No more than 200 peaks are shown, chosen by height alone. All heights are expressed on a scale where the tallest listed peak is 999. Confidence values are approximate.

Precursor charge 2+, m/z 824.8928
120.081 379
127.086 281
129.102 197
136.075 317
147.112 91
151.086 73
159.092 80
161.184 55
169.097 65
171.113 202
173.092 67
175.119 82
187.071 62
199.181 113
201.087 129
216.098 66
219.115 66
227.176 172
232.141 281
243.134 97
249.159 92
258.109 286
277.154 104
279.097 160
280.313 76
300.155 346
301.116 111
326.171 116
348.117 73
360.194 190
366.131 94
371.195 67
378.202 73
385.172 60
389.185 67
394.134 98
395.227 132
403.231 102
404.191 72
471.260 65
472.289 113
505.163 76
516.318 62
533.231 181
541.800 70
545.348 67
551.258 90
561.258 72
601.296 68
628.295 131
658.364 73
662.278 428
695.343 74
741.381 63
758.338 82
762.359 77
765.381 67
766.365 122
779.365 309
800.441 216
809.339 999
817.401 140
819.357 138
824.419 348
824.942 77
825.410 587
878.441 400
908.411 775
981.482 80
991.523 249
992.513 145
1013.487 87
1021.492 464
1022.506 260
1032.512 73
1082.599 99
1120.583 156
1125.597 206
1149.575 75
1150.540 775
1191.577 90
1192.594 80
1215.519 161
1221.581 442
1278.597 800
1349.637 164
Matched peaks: {"175.119": "y1 +R", "232.141": "y2 +G", "404.191": "y4 +GD", "533.231": "y5 +E", "662.278": "y6 +E", "809.339": "y7 +F", "908.411": "y8 +V", "1021.492": "y9 +L", "1150.540": "y10 +E", "1221.581": "y11 +A", "1278.597": "y12 +G", "1349.637": "y13 +A", "171.113": "b2 +LG", "300.155": "b3 +E", "371.195": "b4 +A", "628.295": "b7 +GAE", "741.381": "b8 +L", "173.092": "int. EA-CO", "187.071": "int. GE", "201.087": "int. EA", "243.134": "int. EL", "258.109": "int. GEA", "120.081": "F immonium"}
Peptide matches:
* LGEAGAELVFEEGDGR [near certain, 99%]
Mass error: -1.8 ppm
Cleavages seen: 13 of 15
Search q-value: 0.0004
Residues the ladder does not order: L1-G2, G13-D14

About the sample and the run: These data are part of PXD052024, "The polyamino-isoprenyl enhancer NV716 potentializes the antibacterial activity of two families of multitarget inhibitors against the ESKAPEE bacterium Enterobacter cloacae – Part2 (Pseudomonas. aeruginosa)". The sample originates from Pseudomonas aeruginosa BWHPSA046. The sample: strain: PAO1; material: total cell lysate; extract: streptavidin enrichment of desthiobiotin-clicked proteins. The sample was digested using trypsin. The measurements were made on Q Exactive Plus. Note that fragments of known charge are reported as if singly charged.